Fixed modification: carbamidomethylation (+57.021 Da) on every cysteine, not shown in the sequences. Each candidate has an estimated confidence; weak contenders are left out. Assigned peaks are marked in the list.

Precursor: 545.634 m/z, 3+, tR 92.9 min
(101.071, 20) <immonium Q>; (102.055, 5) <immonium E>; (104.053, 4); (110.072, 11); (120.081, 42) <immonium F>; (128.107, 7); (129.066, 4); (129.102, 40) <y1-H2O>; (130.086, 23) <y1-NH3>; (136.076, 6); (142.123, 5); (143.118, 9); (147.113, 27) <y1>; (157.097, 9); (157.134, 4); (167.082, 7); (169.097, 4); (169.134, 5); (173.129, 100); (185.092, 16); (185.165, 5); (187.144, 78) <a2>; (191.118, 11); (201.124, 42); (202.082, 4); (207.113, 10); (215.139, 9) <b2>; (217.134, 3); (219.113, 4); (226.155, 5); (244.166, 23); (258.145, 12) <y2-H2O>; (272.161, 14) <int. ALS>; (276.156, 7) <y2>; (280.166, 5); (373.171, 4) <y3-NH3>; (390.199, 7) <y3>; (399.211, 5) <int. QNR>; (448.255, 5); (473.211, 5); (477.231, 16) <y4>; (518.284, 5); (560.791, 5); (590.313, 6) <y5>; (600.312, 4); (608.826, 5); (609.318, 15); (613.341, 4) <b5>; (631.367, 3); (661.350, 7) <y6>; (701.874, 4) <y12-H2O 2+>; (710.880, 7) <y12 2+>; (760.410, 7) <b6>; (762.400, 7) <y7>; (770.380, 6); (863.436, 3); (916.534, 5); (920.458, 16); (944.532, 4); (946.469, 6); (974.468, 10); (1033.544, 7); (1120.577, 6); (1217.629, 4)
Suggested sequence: TLQNRFLTALSNEK 99%
Elemental formula: C71H119N21O23
Theoretical neutral mass: 1633.8788 Da
Explained intensity: 46%
Bonds covered: 10 of 13
From protein: Histone-lysine N-methyltransferase SETD2 (Setd2, E9Q5F9)
Position in protein: 84-97
Organism: Mus musculus

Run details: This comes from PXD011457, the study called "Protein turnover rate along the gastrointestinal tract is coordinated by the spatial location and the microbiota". The sample was taken from Mus musculus. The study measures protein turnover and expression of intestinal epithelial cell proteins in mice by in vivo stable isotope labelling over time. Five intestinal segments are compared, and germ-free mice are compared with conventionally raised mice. The sample: fraction: SAX fraction pH 11. Digest: trypsin. The spectra were recorded with HCD fragmentation.